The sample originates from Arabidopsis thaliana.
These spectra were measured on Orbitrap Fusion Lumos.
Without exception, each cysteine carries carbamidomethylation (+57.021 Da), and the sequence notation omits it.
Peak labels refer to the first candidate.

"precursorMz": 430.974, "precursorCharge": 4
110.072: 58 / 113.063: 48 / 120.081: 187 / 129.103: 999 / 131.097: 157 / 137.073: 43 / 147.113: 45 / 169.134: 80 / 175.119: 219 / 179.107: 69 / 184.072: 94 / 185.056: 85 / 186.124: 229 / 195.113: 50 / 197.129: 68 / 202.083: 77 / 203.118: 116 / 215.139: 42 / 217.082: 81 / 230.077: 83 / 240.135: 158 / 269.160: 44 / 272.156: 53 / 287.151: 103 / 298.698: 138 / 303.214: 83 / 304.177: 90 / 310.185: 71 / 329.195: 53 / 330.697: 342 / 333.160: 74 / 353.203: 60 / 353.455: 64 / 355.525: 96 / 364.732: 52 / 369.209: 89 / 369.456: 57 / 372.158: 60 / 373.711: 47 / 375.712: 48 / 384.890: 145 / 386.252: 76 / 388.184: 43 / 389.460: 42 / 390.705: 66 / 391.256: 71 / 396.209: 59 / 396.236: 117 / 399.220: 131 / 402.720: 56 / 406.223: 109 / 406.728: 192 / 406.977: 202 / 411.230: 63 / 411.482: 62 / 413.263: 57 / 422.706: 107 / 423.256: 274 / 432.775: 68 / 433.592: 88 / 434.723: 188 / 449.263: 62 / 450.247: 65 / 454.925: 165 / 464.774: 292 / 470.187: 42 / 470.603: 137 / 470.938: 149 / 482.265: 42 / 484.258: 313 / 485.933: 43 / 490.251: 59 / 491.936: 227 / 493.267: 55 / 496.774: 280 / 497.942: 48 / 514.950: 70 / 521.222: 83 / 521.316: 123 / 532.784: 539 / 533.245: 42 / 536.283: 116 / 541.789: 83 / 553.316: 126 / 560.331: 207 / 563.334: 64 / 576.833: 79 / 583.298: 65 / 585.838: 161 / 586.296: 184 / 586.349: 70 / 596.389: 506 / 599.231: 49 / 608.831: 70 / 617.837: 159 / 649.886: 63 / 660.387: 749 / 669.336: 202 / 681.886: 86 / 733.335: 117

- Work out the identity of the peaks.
  175.119 → y1
303.214 → y2
450.247 → y3
563.334 → y4
660.387 → y5
330.697 → y5²⁺
423.256 → y7²⁺
496.774 → y8²⁺
553.316 → y9²⁺
369.209 → y9³⁺
617.837 → y10²⁺
681.886 → y11²⁺
454.925 → y11³⁺
497.942 → y12³⁺
373.711 → y12⁴⁺
536.283 → y13³⁺
230.077 → b2
386.252 → y3-CH4SO
596.389 → y5-CH4SO
298.698 → y5-CH4SO²⁺
391.256 → y7-CH4SO²⁺
464.774 → y8-CH4SO²⁺
521.316 → y9-CH4SO²⁺
585.838 → y10-CH4SO²⁺
608.831 → y10-H2O²⁺
649.886 → y11-CH4SO²⁺
470.187 → b4-NH3
599.231 → b5-NH3
202.083 → a2
333.160 → M(ox)GK internal
586.349 → y10-CH4SO²⁺ 13C

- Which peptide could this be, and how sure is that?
  NDEKELM(ox)GKPLM(ox)KR
Confidence: 99%